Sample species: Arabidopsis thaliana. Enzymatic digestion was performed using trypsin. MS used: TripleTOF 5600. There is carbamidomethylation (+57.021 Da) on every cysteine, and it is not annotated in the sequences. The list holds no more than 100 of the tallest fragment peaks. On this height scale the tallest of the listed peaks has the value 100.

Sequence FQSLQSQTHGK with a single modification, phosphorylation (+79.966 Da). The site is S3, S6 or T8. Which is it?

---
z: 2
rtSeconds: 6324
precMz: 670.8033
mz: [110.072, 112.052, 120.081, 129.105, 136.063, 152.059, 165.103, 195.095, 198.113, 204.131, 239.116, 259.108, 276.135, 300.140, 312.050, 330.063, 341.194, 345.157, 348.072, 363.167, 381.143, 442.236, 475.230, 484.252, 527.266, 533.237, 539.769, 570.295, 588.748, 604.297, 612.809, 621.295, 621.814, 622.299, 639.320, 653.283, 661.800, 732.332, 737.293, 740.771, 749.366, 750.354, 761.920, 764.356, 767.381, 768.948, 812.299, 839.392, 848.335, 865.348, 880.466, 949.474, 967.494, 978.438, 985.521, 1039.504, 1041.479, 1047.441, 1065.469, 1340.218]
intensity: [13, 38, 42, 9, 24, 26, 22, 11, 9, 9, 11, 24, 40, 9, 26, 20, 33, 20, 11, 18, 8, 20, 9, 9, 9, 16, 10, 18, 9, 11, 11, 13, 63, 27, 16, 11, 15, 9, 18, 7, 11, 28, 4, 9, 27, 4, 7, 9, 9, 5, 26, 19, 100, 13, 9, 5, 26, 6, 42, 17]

FQSLQS[Phospho]QTHGK, modified at S6. Compatible with y4 at 442.236 and y5 at 570.295: S6. Not compatible: T8. Placement on S6 fits b3 at 363.167, y6 at 737.293 and y8 at 978.438; placement on S3 does not.

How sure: 98%
Annotation: immonium H 110.072, immonium F 120.081, y2 204.131, b2-NH3 259.108, b2 276.135, y3 341.194, b3-H2O 345.157, b3 363.167, y4 442.236, y9-H3PO4²⁺ 484.252, y9²⁺ 533.237, y5 570.295, b10-H2O²⁺ 588.748, b5 604.297, prec-H3PO4²⁺ 621.814, y6-H3PO4 639.320, prec-H2O²⁺ 661.800, y6 737.293, y7-H3PO4 767.381, y7-NH3 848.335, y7 865.348, y8-H3PO4 880.466, y9-H3PO4 967.494, y8 978.438, b9-H3PO4 1039.504, y9-H2O 1047.441, y9 1065.469